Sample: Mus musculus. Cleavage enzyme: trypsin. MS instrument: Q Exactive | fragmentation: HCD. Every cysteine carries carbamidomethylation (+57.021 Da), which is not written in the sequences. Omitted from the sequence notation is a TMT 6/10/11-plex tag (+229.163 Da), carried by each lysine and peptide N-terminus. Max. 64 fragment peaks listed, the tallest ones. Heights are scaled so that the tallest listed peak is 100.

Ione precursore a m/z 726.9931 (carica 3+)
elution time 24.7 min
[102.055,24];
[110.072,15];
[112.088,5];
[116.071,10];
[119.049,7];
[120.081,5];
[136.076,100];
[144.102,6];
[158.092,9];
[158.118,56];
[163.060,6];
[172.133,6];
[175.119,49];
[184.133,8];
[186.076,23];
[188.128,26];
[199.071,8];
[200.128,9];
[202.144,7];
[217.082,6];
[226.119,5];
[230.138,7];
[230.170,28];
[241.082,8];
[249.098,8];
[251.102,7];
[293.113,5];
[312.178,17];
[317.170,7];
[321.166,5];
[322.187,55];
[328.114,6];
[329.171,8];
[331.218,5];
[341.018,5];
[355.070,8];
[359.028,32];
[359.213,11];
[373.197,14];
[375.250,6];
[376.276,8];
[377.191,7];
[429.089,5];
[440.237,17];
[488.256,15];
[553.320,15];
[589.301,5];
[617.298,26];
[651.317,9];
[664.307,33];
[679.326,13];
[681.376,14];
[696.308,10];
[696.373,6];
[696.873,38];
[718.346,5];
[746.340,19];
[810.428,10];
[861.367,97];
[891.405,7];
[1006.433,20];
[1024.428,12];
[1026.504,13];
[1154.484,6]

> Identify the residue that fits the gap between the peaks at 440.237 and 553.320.
gap=113.083; residue=leucine or isoleucine (L/I); residue mass=113.084

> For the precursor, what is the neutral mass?
By the relation M = (m/z − 1.00728) × 3, M is 2177.957 Da.

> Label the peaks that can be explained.
136.08 (immonium Y), 861.37 (b5), 175.12 (y1), 230.17 (cleaved tag), 617.30 (b3), 102.06 (immonium E), 746.34 (b4), 440.24 (y3), 312.18 (y2), 110.07 (immonium H), 553.32 (y4), 488.26 (b2), 681.38 (y5), 1026.50 (y8), 1024.43 (b6), 359.21 (b1), 810.43 (y6), 158.09 (y1-NH3), 199.07 (internal ES-H2O), 217.08 (internal ES), 718.35 (a4), 589.30 (a3), 293.11 (internal YE), 331.22 (a1), 112.09 (immonium R-NH3)

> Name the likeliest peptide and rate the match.
EEEEDYESEEQLQHR
Est. probability: 0.99

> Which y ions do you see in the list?
y1, y2, y3, y4, y5, y6 and y8.

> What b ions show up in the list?
b1, b2, b3, b4, b5 and b6.

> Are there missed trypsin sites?
No.